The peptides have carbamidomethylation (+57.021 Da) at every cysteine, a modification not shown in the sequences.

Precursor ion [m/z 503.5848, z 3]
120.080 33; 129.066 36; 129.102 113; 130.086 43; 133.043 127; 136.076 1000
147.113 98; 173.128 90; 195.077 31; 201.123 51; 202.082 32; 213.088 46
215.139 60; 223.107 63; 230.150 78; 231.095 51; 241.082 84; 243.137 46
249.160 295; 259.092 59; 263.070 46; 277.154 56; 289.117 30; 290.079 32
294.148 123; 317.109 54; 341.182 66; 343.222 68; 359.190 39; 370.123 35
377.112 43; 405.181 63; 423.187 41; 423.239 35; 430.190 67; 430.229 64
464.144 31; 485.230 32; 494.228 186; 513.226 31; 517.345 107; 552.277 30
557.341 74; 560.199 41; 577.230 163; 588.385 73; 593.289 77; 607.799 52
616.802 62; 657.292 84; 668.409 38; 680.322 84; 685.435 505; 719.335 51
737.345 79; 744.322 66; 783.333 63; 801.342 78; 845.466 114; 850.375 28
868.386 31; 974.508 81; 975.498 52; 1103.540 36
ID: YLEEECPATLRK
How sure: 99%
Modified residues: only the fixed ones; Calculated monoisotopic mass: 1507.7341 Da; Mass error: -1.0 ppm; Share of listed intensity explained: 57%; Taxon: Homo sapiens; Specificity: one end was not made by the enzyme; Stretches of unproven order: Y1-L2, T9-R11
Peak labels: y1-H2O = 129.102, y1-NH3 = 130.086, imm(C(cam)) = 133.043, imm(Y) = 136.076, y1 = 147.113, internal TL = 215.139, internal EE-CO = 231.095, internal EE-H2O = 241.082, a2 = 249.160, internal EE = 259.092, b2 = 277.154, internal EC = 290.079, y6²⁺ = 343.222, y7²⁺ = 423.239, y4 = 517.345, y9²⁺ = 552.277, y5 = 588.385, y10-H2O²⁺ = 607.799, y10²⁺ = 616.802, y6-NH3 = 668.409, y6 = 685.435, y7 = 845.466, y8 = 974.508, y9 = 1103.540

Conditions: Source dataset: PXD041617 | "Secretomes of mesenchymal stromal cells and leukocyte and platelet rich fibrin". The analysed material came from Homo sapiens. Sample details: material: L-PRF conditioned medium; extract: conditioned medium, 3 kDa ultrafiltration. Proteolysis: trypsin. Instrument and fragmentation method: LTQ Orbitrap Elite, HCD.